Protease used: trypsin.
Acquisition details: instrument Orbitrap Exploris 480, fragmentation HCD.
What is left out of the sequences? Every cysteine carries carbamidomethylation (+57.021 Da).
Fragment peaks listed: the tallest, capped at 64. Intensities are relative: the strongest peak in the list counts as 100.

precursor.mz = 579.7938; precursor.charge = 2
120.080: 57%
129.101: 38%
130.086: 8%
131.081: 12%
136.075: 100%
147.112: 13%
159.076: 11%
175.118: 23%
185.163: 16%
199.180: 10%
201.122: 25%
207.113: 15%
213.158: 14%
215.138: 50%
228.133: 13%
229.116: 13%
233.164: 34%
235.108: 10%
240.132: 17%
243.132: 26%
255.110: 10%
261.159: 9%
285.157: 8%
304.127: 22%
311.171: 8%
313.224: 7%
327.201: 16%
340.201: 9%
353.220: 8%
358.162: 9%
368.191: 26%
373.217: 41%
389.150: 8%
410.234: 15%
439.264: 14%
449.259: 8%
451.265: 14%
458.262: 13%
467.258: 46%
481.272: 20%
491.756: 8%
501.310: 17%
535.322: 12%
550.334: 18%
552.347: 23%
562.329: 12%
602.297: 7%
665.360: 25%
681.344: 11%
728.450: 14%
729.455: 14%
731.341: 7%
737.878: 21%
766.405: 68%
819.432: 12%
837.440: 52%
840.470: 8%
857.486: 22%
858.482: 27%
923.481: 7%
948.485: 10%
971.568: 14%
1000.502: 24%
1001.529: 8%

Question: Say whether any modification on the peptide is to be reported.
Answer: None.

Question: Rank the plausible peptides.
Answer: GTYATDVYLR [very high, 99%]

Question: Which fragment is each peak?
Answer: imm. Y at 136.075; y6 at 766.405; y7 at 837.440; y5 at 665.360; y8 at 1000.502; y1 at 175.118; b3-H2O at 304.127; y4 at 550.334; y3 at 451.265; y7-H2O at 819.432; a2 at 131.081; b2 at 159.076; y8-H2O++ at 491.756

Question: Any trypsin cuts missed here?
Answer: The peptide contains none.

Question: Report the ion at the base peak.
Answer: The signal at m/z 136.075 corresponds to imm. Y, namely the immonium ion of tyrosine.

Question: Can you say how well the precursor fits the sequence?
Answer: m/z (calc) = 579.7931; error = +1.2 ppm.